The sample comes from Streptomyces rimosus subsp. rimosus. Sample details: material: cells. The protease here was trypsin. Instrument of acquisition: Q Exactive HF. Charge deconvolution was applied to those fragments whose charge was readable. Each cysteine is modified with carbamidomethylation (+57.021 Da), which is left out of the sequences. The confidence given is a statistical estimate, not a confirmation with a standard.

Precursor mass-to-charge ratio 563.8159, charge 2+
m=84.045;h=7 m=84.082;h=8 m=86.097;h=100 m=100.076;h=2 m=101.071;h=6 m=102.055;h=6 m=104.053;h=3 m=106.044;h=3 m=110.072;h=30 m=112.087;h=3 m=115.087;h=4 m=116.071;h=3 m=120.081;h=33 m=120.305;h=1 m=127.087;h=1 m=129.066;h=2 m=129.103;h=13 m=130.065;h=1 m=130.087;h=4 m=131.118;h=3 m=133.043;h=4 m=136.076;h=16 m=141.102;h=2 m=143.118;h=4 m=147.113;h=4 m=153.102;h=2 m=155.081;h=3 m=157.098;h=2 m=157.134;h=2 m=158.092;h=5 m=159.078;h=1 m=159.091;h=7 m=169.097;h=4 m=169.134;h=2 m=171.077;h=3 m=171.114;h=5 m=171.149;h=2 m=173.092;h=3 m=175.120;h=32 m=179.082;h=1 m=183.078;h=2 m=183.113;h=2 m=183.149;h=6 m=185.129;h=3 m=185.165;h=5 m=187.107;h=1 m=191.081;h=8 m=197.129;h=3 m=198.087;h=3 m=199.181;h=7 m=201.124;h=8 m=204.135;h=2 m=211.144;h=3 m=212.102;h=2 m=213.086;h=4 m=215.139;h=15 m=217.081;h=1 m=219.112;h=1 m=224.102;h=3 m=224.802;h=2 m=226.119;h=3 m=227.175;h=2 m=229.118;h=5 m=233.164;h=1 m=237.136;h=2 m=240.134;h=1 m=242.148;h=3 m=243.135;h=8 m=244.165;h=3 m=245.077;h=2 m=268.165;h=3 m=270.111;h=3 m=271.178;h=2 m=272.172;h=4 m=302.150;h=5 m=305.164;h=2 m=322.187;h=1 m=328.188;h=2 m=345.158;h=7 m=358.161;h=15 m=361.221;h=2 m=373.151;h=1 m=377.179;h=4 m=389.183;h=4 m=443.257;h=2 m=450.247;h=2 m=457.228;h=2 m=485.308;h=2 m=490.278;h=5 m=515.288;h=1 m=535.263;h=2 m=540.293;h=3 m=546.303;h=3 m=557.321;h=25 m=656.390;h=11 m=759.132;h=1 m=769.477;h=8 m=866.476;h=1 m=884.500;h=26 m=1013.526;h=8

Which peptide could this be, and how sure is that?
IEDIVPWVR
Match confidence: very strong

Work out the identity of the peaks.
{"imm E-H2O": 84.05, "imm L/I": 86.10, "imm E": 102.06, "imm R-NH3": 112.09, "y(1)-NH3": 158.09, "imm W": 159.09, "VP-CO internal": 169.13, "y(1)": 175.12, "VP internal": 197.13, "DI-CO internal": 201.12, "a(2)": 215.14, "ED-CO internal": 217.08, "DI internal": 229.12, "b(2)": 243.14, "ED internal": 245.08, "DIV internal": 328.19, "b(3)": 358.16, "EDIV internal": 457.23, "y(4)-NH3": 540.29, "y(4)": 557.32, "y(5)": 656.39, "y(6)": 769.48, "y(7)": 884.50}

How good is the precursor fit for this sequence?
Calc. m/z 563.8164, error -0.9 ppm.

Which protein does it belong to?
Sorbitol dehydrogenase (polS, A0ABY3YV32), residues 223 to 231.

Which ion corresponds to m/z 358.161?
Peak m/z 358.161 -> b(3): the first 3 residues (IED), charge 1+.